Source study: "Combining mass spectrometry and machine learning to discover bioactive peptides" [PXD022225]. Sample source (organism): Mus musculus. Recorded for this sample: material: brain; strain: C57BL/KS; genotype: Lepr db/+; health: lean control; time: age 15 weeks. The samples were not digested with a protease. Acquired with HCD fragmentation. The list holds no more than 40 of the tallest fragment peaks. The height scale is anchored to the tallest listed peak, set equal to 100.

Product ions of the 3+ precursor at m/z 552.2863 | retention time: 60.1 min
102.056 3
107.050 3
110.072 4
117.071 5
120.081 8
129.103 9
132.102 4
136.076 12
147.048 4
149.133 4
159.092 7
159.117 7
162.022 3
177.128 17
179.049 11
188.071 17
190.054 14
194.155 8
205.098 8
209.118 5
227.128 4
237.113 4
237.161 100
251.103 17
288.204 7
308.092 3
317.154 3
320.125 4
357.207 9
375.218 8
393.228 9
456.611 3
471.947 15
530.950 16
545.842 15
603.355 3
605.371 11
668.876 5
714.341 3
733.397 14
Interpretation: [+42.0106]-M[+15.9949]EMDKRIYLELR
P(correct): 90%
Theoretical neutral mass: 1653.8218 Da
Explained intensity: 22%
Bonds covered: 5 of 11
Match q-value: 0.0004
Source protein: Acidic leucine-rich nuclear phosphoprotein 32 family member A (Anp32a, O35381)
Protein positions: 1-12
Measured neutral mass: 1653.837 Da
Assigned peaks:
- 102.056: immonium E
- 136.076: immonium Y
- 190.054: b1
- 288.204: y2
- 530.950: prec-CH4SO^3
- 545.842: y8^2
- 603.355: y9^2
- 668.876: y10^2
- 733.397: y11^2